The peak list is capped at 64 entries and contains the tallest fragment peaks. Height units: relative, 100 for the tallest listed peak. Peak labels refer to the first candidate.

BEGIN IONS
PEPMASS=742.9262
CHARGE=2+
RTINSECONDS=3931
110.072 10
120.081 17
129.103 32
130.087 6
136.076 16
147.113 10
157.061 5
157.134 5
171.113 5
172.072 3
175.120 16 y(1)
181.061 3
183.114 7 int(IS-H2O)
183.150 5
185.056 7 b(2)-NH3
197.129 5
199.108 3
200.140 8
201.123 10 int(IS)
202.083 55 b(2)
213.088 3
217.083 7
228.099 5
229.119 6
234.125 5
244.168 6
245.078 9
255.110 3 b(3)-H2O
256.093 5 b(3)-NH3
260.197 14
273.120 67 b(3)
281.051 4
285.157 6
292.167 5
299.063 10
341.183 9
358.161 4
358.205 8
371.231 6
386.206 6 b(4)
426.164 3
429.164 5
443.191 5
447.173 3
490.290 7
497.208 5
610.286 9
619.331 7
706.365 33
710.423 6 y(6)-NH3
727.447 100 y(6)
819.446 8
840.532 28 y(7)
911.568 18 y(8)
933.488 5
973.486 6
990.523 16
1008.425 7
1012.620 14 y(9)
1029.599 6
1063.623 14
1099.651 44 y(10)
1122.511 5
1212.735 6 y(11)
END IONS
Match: SNAISTALPLTQLR, firm
Modified residues: none | Elemental formula: C64H113N19O21 | Theoretical neutral mass: 1483.8358 Da | Backbone bonds with an ion: 8 of 13 | From protein: Cytoplasmic dynein 1 heavy chain 1 (DYNC1H1, Q14204) | Protein positions: 4578-4591 | Taxon: Homo sapiens

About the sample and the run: This one is from Homo sapiens. Fragmentation by HCD.